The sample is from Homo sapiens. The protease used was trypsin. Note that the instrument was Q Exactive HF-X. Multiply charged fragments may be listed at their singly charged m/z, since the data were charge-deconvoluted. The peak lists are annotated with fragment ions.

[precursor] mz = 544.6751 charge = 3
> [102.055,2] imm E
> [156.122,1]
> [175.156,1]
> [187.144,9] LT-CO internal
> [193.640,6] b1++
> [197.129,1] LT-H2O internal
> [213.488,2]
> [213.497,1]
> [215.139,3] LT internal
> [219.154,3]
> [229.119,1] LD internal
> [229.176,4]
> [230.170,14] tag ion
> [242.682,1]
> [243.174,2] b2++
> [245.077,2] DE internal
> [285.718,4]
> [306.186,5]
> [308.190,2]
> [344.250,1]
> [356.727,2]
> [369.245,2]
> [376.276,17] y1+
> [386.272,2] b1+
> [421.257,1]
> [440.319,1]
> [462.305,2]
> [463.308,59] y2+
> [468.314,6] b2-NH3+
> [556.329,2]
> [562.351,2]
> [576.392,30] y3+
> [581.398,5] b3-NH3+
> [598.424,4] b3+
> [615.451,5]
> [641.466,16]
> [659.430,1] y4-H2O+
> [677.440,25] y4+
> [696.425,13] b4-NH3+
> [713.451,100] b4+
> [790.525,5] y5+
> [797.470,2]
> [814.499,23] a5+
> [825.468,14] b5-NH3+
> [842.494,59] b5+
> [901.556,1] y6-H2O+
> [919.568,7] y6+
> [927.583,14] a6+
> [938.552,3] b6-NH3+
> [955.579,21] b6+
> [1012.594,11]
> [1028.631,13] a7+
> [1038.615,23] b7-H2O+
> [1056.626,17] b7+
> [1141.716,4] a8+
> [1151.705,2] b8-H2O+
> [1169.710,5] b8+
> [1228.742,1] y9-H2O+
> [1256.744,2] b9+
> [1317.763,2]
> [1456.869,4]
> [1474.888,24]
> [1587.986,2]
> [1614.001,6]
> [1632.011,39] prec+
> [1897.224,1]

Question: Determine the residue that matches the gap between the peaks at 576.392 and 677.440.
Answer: The two peaks differ by 101.048; this matches threonine (T), residue mass 101.048.

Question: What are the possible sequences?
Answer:
1) (tmt)-RVLDELTLSK(tmt) 99%

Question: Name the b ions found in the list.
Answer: b1, b2, b3, b4, b5, b6, b7, b8 and b9.

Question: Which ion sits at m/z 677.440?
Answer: The ion observed at m/z 677.440 is y4+. It represents the last 4 residues (TLSK), charge 1+.

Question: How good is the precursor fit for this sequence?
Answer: m/z (calc) = 544.6747; error = +0.7 ppm.